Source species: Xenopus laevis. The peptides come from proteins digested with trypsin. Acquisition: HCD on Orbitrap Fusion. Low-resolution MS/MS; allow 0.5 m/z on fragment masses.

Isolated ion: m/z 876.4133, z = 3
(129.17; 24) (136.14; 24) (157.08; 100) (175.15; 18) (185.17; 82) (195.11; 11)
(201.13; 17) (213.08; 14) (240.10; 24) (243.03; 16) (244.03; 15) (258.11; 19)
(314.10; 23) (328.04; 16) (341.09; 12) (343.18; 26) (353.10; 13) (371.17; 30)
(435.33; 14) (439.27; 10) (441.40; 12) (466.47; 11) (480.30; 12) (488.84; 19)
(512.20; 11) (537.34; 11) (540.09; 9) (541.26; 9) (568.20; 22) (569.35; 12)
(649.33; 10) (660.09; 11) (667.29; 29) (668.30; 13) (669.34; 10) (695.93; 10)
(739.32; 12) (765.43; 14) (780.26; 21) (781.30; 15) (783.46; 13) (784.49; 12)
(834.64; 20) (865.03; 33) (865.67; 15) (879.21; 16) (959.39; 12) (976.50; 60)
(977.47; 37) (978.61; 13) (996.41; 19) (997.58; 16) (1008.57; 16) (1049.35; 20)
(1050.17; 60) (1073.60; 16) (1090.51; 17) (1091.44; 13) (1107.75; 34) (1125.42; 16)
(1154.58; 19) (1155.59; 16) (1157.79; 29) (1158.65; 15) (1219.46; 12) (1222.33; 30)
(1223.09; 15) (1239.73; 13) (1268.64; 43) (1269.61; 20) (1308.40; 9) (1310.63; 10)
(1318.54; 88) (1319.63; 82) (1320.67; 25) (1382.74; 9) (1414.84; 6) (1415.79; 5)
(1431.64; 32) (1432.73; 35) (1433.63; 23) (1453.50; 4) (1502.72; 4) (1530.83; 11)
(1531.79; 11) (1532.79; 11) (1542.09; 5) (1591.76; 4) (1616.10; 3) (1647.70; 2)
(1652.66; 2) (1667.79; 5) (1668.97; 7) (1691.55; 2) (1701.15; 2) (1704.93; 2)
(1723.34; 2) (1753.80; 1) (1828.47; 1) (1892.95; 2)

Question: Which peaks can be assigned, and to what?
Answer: 157.08 [a2 or y1-H2O] | 175.15 [y1] | 185.17 [b2] | 314.10 [b3] | 435.33 [y3] | 488.84 [y8++] | 512.20 [b5-H2O] | 660.09 [y11++] | 765.43 [y6] | 834.64 [y14++] | 959.39 [y8-NH3] | 976.50 [y8] | 977.47 [y8 isotope] | 1049.35 [y18++] | 1090.51 [y9] | 1091.44 [y9 isotope] | 1157.79 [y20++] | 1222.33 [y21++] | 1318.54 [y11] | 1319.63 [y11 isotope] | 1431.64 [y12] | 1432.73 [y12 isotope] | 1530.83 [y13] | 1531.79 [y13 isotope] | 1667.79 [y14]

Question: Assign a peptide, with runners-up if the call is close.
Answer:
1. ALETDPDSMHVLPMNPNTNDLFR | 99%

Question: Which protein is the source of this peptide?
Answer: Plastin-3 (pls3.S, A0A8J1LN95), residues 136 to 158; number of other genes with the same peptide: 1.

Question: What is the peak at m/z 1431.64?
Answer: m/z 1431.64, ion y12, the last 12 residues (LPMNPNTNDLFR), charge 1+.

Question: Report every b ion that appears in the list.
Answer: b2 and b3.

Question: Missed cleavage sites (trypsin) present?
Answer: Missed cleavages: none.